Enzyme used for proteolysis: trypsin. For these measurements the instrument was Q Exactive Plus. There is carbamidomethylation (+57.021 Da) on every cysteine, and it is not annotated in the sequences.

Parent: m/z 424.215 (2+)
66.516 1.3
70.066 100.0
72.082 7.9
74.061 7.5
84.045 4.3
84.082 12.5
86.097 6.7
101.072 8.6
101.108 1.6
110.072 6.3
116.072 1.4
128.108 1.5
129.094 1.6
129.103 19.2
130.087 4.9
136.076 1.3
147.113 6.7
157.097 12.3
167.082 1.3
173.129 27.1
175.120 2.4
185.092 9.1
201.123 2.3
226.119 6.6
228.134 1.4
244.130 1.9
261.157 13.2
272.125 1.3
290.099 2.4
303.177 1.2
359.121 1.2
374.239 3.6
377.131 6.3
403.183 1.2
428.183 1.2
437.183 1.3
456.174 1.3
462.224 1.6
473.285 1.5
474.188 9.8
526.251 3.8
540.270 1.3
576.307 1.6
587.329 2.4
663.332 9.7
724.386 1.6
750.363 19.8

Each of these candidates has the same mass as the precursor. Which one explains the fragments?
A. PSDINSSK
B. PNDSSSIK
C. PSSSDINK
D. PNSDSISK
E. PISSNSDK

Result: C, PSSSDINK.

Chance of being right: 90%
Labelled peaks: {"y1 +K": 147.113, "y2 +N": 261.157, "y3 +I": 374.239, "y5 +SD": 576.307, "y6 +S": 663.332, "y7 +S": 750.363, "b2 +PS": 185.092, "b3 +S": 272.125, "b5 +SD": 474.188, "y1-H2O": 129.103, "y1-NH3": 130.087, "b2-H2O": 167.082, "b5-H2O": 456.174, "a2": 157.097, "a3": 244.130, "internal-IN": 228.134, "internal-SSD": 290.099, "internal-SSSD": 377.131, "internal-SSDI": 403.183, "P immonium": 70.066, "K-NH3 immonium": 84.082, "L/I immonium": 86.097, "K immonium": 101.108}